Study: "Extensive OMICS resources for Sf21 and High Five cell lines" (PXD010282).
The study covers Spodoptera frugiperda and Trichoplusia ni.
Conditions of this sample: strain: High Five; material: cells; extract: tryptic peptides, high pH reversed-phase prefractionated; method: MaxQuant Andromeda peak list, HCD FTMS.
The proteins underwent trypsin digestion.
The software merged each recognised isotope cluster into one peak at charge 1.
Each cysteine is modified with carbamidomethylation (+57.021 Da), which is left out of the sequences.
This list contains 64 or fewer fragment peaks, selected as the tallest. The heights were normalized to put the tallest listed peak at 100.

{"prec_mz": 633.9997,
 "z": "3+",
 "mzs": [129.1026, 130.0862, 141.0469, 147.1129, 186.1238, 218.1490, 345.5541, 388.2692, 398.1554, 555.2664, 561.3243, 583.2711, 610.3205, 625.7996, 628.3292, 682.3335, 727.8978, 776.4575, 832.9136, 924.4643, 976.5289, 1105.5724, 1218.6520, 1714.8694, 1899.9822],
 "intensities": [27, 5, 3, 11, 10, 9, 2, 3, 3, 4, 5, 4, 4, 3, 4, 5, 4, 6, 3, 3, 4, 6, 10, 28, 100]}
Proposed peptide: GKMEHVIEEASKTEIAK [near certain]
Modifications: none
Chemical formula: C81H138N22O28S
Monoisotopic mass: 1898.9772 Da
Matched intensity: 92%
Observed mass: 1898.977 Da
Residues the ladder does not order: G1-K2, M3-E4, E9-A10, S11-K12, T13-I15
Labelled peaks:
- precursor+, 1899.9822
- y15+, 1714.8694
- y1-H2O+, 129.1026
- y1+, 147.1129
- y11+, 1218.6520
- b2+, 186.1238
- y2+, 218.1490
- y7+, 776.4575
- y10+, 1105.5724
- y1-NH3+, 130.0862
- b6+, 682.3335
- y5+, 561.3243
- y13++, 727.8978
- y9+, 976.5289
- b5+, 583.2711
- precursor-NH3+++, 628.3292
- b8+, 924.4643
- b15-H2O++, 832.9136